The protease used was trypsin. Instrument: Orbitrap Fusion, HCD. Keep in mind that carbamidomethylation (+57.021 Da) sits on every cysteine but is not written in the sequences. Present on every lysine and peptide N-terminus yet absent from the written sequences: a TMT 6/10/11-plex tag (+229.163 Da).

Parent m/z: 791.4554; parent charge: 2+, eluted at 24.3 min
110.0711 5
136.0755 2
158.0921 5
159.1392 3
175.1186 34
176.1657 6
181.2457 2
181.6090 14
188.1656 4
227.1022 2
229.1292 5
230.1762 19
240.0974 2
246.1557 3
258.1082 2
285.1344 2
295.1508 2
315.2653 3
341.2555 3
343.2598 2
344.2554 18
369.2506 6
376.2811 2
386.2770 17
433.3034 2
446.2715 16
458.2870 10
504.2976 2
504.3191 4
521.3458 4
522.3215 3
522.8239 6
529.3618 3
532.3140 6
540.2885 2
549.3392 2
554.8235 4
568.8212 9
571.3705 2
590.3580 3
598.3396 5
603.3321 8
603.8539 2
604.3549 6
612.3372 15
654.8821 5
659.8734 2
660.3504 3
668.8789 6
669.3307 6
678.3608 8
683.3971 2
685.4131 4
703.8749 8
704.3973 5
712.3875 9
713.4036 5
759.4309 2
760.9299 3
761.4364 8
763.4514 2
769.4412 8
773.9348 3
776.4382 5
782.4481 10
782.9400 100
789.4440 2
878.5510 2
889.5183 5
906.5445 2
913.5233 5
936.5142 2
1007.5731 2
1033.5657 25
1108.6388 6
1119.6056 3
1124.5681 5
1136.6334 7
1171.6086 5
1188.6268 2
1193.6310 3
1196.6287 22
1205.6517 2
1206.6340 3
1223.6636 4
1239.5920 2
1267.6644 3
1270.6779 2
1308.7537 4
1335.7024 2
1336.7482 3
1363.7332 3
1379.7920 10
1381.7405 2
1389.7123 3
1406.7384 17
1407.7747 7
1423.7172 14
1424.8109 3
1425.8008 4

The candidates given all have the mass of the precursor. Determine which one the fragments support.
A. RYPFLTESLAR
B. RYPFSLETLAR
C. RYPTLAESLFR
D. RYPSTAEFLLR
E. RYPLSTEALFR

A
Totals of matched b and y ions: 20 for A, 14 for B, 8 for C, 8 for D and 8 for E.

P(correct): 99%
Annotated peaks: y1 (175.1186); y2 (246.1557); y4 (446.2715); y7 (789.4440); y8 (936.5142); y9 (1033.5657); y10 (1196.6287); b1 (386.2770); b2 (549.3392); b5 (906.5445); b6 (1007.5731); b6++ (504.2976); b7 (1136.6334); b7++ (568.8212); b8 (1223.6636); b8++ (612.3372); b9 (1336.7482); b9++ (668.8789); b10 (1407.7747); b10++ (704.3973); y1-NH3 (158.0921); y2-NH3 (229.1292); b2-NH3 (532.3140); b4-NH3 (776.4382); b5-NH3 (889.5183); b7-NH3 (1119.6056); b8-H2O (1205.6517); b8-NH3 (1206.6340); b8-H2O++ (603.3321); b9-H2O++ (659.8734); a2 (521.3458); a5 (878.5510); a7 (1108.6388); a9 (1308.7537); a10 (1379.7920); precursor-H2O++ (782.4481); precursor-NH3++ (782.9400); Imm-Y (136.0755)